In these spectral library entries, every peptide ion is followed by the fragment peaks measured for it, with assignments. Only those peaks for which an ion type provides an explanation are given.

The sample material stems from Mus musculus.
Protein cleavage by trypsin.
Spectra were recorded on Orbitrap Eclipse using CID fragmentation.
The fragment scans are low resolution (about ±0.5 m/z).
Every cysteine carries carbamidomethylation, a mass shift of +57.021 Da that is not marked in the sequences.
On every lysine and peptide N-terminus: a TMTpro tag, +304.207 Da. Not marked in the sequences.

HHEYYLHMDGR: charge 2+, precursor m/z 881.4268
414.23	43	a(1)
442.22	25	b(1)
615.44	15	y(5)
708.39	26	b(3)
728.22	17	y(6)
765.95	17	b(9)(2+)
1034.66	30	b(5)
1054.45	65	y(8)
1147.37	37	b(6)
1183.58	33	y(9)
1284.65	22	b(7)
1320.70	79	y(10)
1321.76	13	y(10) iso1
1530.61	100	b(9)
1531.65	10	b(9) iso1
1587.59	20	b(10)
How sure: 0.99

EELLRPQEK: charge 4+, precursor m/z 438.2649
338.81	23	b(3)(2+)
358.92	10	y(6)(3+)
403.29	16	y(4)(2+)
451.28	16	y(1)
452.42	5	y(1) iso1
473.39	14	b(5)(2+)
481.59	19	y(5)(2+)
538.06	100	y(6)(2+)
563.29	35	b(2)
564.36	8	b(2) iso1
594.85	10	y(7)(2+)
676.37	7	b(3)
677.52	3	b(3) iso1
How sure: 0.99